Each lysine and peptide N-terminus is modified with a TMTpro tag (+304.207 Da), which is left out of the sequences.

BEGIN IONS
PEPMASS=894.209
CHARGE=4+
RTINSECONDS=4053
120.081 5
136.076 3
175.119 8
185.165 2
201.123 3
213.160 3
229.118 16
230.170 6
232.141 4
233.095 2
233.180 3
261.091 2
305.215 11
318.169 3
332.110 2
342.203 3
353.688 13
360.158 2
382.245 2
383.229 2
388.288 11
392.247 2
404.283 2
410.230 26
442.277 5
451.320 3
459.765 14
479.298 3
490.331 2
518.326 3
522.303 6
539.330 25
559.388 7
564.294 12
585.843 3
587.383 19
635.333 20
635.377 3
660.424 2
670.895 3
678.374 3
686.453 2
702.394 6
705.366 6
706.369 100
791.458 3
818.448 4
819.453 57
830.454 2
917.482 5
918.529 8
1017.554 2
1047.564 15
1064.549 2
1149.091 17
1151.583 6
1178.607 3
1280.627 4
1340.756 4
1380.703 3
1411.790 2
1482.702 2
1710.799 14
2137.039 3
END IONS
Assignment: SGDAAIVEMVPGKPMCVESFSQYPPLGR
Match probability: 99%
Share of listed intensity explained: 75%; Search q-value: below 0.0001; Protein: Elongation factor 1-alpha 2 (EEF1A2, Q05639); Species: Homo sapiens
Interpreted peaks:
mz,ion
120.081,imm(F)
136.076,imm(Y)
175.119,y1
185.165,IV-CO internal
201.123,VE-CO internal
213.160,IV internal
229.118,VE internal
232.141,y2
233.095,EM-CO internal
261.091,EM internal
305.215,tag ion
332.110,PMC internal
342.203,IVE internal
360.158,VEM internal
392.247,b1
442.277,y4
490.331,GK internal
522.303,y5-NH3
539.330,y5
564.294,b3
587.383,PGK internal
635.333,b4
678.374,a5
686.453,VPGK internal
702.394,y6
706.369,b5
791.458,a6
819.453,b6
830.454,y7
917.482,y8
918.529,b7
1047.564,b8
1064.549,y9
1149.091,y18 2+
1151.583,y10
1178.607,b9
1280.627,y11
1482.702,y13
1710.799,y15

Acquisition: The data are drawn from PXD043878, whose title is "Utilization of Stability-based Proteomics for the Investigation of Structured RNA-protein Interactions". Sample origin: Homo sapiens. Recorded for this sample: strain: LNCaP; material: nuclear lysate. The protease here was trypsin. MS instrument: Orbitrap Exploris 480 | fragmentation: HCD.